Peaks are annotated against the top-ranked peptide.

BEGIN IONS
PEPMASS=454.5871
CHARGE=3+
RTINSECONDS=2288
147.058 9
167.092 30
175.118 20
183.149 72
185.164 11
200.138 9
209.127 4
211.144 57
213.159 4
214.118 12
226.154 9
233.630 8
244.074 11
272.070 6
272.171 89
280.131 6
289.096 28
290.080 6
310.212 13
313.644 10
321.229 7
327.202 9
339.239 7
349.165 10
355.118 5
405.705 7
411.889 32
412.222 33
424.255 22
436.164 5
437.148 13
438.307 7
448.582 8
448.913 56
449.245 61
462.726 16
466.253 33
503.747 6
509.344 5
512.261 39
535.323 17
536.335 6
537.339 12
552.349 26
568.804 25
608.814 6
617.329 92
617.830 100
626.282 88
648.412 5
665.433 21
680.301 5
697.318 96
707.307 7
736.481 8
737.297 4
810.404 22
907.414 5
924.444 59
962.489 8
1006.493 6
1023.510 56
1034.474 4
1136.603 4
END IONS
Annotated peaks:
175.118 y1
272.171 y2
466.253 y3
233.630 y3^2
626.282 y4
313.644 y4^2
697.318 y5
349.165 y5^2
810.404 y6
405.705 y6^2
924.444 y7
462.726 y7^2
1023.510 y8
512.261 y8^2
1136.603 y9
568.804 y9^2
617.329 y10^2
411.889 y10^3
226.154 b2
339.239 b3
438.307 b4
552.349 b5
665.433 b6
907.414 y7-17
1006.493 y8-17
503.747 y8-17^2
608.814 y10-17^2
209.127 b2-17
321.229 b3-18
211.144 b4-17^2
535.323 b5-17
648.412 b6-17
448.582 p-18^3
448.913 p-17^3
185.164 int. IV-28
213.159 int. IV
214.118 int. VN
310.212 int. PIV
327.202 int. IVN
355.118 int. C[Carbamidomethyl]H[Carbamidomethyl]
424.255 int. PIVN
537.339 int. PIVNI
412.222 y10^3 iso1
449.245 p-17^3 iso1
617.830 y10^2 iso1
Candidates:
1. KPIVNIAC[Carbamidomethyl]H[Carbamidomethyl]PR (confidence 0.90)
Molecular formula: C59H100N20O15S | Theoretical neutral mass: 1360.7398 Da | Precursor error: -0.2 ppm | Bonds covered: 10 of 10 | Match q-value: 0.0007 | Precursor neutral mass: 1360.739 Da | Order not fixed by the main ion series: none

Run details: Taxon: Arabidopsis thaliana. For digestion, trypsin was used.